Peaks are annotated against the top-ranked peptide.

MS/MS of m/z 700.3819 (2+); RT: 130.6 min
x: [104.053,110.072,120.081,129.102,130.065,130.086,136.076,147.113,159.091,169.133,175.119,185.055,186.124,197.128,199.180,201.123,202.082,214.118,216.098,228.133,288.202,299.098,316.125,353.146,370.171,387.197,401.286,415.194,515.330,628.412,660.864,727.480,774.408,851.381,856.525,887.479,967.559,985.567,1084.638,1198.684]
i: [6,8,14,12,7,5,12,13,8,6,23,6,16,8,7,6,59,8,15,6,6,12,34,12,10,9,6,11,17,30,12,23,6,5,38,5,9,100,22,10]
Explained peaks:
* 175.119 = y1
* 288.202 = y2
* 401.286 = y3
* 515.330 = y4
* 628.412 = y5
* 727.480 = y6
* 856.525 = y7
* 985.567 = y8
* 1084.638 = y9
* 1198.684 = y10
* 202.082 = b2
* 316.125 = b3
* 415.194 = b4
* 967.559 = y8-18
* 185.055 = b2-17
* 299.098 = b3-17
* 387.197 = a4
* 186.124 = int. NV-28
* 214.118 = int. NV
* 228.133 = int. LN
Candidate peptides:
1) SNNVEEVLNLIR (almost certain, 99%)
Chemical formula: C59H102N18O21 | Calculated monoisotopic mass: 1398.7467 Da | Explained intensity: 71% | Backbone bonds with an ion: 10 of 11

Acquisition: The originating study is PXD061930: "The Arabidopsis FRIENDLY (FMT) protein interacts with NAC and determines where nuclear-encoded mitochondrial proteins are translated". Biological source: Arabidopsis thaliana. Sample conditions: material: seedlings; time: 8 days growth, 6 h biotin labelling; medium: liquid medium; extract: streptavidin-purified biotinylated proteins, on-bead trypsin digest. Digestion of the proteins employed trypsin. The mass spectrometer used for acquisition was Q Exactive Plus.